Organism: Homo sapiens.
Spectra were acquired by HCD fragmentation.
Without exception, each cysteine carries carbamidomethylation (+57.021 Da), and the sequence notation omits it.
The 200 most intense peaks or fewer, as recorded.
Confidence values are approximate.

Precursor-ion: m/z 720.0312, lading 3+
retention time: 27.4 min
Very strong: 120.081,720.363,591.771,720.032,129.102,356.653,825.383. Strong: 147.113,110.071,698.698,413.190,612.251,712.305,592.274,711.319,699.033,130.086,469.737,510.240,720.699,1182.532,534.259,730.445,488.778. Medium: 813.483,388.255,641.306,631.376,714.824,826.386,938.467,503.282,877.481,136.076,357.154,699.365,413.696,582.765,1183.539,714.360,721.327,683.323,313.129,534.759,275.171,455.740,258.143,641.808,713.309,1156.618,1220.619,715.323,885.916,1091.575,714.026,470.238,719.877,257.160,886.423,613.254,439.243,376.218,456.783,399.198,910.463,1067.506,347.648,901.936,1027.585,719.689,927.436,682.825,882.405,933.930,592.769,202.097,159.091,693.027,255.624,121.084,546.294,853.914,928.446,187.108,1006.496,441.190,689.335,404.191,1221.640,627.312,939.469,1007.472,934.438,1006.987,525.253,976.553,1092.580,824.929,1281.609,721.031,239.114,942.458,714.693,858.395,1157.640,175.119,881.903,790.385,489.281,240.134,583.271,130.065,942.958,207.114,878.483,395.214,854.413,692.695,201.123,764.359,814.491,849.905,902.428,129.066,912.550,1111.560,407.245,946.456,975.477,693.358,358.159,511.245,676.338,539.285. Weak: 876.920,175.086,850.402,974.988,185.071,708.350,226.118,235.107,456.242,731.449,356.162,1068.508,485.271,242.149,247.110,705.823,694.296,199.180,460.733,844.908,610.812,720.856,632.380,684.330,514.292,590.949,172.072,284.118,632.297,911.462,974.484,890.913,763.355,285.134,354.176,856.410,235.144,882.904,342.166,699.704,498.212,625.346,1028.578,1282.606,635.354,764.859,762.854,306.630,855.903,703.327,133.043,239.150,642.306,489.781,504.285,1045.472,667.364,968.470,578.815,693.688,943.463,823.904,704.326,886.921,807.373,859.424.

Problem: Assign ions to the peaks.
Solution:
m/z 147.11: y1
m/z 275.17: y2
m/z 388.26: y3
m/z 503.28: y4
m/z 631.38: y5
m/z 730.45: y6
m/z 877.48: y7
m/z 439.24: y7²⁺
m/z 976.55: y8
m/z 488.78: y8²⁺
m/z 1091.58: y9
m/z 546.29: y9²⁺
m/z 1220.62: y10
m/z 610.81: y10²⁺
m/z 824.93: y14²⁺
m/z 239.11: b2
m/z 395.21: b3
m/z 510.24: b4
m/z 255.62: b4²⁺
m/z 712.31: b6
m/z 356.65: b6²⁺
m/z 825.38: b7
m/z 938.47: b8
m/z 469.74: b8²⁺
m/z 1067.51: b9
m/z 534.26: b9²⁺
m/z 1182.53: b10
m/z 591.77: b10²⁺
m/z 1281.61: b11
m/z 641.31: b11²⁺
m/z 714.82: b12²⁺
m/z 764.36: b13²⁺
m/z 885.92: b15²⁺
m/z 942.46: b16²⁺
m/z 1006.50: b17²⁺
m/z 129.10: y1-H2O
m/z 130.09: y1-NH3
m/z 257.16: y2-H2O
m/z 258.14: y2-NH3
m/z 485.27: y4-H2O
m/z 813.48: y7-CH4SO
m/z 407.25: y7-CH4SO²⁺
m/z 912.55: y8-CH4SO
m/z 514.29: y9-CH4SO²⁺
m/z 1156.62: y10-CH4SO
m/z 578.82: y10-CH4SO²⁺
m/z 247.11: b4-NH3²⁺
m/z 694.30: b6-H2O
m/z 347.65: b6-H2O²⁺
m/z 807.37: b7-H2O
m/z 404.19: b7-H2O²⁺
m/z 460.73: b8-H2O²⁺
m/z 525.25: b9-H2O²⁺
m/z 582.77: b10-H2O²⁺
m/z 632.30: b11-H2O²⁺
m/z 705.82: b12-H2O²⁺
m/z 876.92: b15-H2O²⁺
m/z 698.70: precursor-CH4SO³⁺
m/z 714.03: precursor-H2O³⁺
m/z 720.03: precursor³⁺
m/z 242.15: int. LQ
m/z 358.16: int. IED
m/z 110.07: imm. H
m/z 357.15: b6²⁺ 13C
m/z 470.24: b8²⁺ 13C
m/z 489.28: y8²⁺ 13C
m/z 489.78: y8²⁺ 13C2
m/z 504.29: y4 13C
m/z 511.25: b4 13C
m/z 534.76: b9²⁺ 13C
m/z 583.27: b10-H2O²⁺ 13C
m/z 592.27: b10²⁺ 13C
m/z 632.38: y5 13C
m/z 641.81: b11²⁺ 13C
m/z 642.31: b11²⁺ 13C2
m/z 699.03: precursor-CH4SO³⁺ 13C
m/z 699.37: precursor-CH4SO³⁺ 13C2
m/z 699.70: precursor-CH4SO³⁺ 13C3
m/z 713.31: b6 13C
m/z 714.36: precursor-H2O³⁺ 13C
m/z 714.69: precursor-H2O³⁺ 13C2
m/z 715.32: b12²⁺ 13C
m/z 720.36: precursor³⁺ 13C
m/z 720.70: precursor³⁺ 13C2
m/z 721.03: precursor³⁺ 13C3
m/z 731.45: y6 13C
m/z 764.86: b13²⁺ 13C
m/z 814.49: y7-CH4SO 13C
m/z 826.39: b7 13C
m/z 878.48: y7 13C
m/z 886.42: b15²⁺ 13C
m/z 886.92: b15²⁺ 13C2
m/z 939.47: b8 13C
m/z 942.96: b16²⁺ 13C
m/z 943.46: b16²⁺ 13C2
m/z 1068.51: b9 13C
m/z 1092.58: y9 13C
m/z 1183.54: b10 13C
m/z 1282.61: b11 13C

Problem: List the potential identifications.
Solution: HTRDSDIIEDVM[Oxidation]VKDLQK
How sure: confident

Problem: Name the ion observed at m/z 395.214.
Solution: m/z 395.214 is labelled b3, which refers to the first 3 residues (HTR), charge 1+.

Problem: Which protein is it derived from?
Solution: Endonuclease domain-containing 1 protein (ENDOD1, O94919), residues 239 to 256.

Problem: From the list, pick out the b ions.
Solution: b2, b3, b4, b6, b7, b8, b9, b10, b11, b12, b13, b15, b16 and b17.